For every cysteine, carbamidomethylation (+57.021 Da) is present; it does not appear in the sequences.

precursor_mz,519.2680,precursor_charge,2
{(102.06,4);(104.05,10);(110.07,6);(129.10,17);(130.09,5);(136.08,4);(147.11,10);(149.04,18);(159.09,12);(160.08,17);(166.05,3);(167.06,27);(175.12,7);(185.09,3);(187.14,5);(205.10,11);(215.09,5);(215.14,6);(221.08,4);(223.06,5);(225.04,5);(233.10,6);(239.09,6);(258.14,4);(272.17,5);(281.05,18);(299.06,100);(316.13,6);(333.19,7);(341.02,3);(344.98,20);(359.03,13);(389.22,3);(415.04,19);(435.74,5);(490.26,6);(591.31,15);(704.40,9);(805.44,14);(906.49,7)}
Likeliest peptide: MTTLTTNQK
Confidence in the match: 99%
Also possible: none
Chemical formula: C42H76N12O16S
Calculated monoisotopic mass: 1036.5223 Da
Explained intensity: 28%
Bonds covered: 7 of 8
Neutral mass: 1036.521 Da
Specificity: one end was not made by the enzyme
Explained peaks: 104.05 (imm. M), 129.10 (y1-H2O), 130.09 (y1-NH3), 147.11 (y1), 205.10 (a2), 215.09 (b2-H2O), 233.10 (b2), 258.14 (y2-NH3), 316.13 (b3-H2O), 389.22 (y3), 490.26 (y4), 591.31 (y5), 704.40 (y6), 805.44 (y7), 906.49 (y8)

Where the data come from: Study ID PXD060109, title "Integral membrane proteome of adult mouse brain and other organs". Sampled organism(s): Mus musculus. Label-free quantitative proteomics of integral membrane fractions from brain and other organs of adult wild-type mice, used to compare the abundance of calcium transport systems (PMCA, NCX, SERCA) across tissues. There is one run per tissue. Sample details: genotype: wild type; material: spleen; extract: integral membrane fraction (carbonate-extracted); time: adult. The digesting enzyme was trypsin.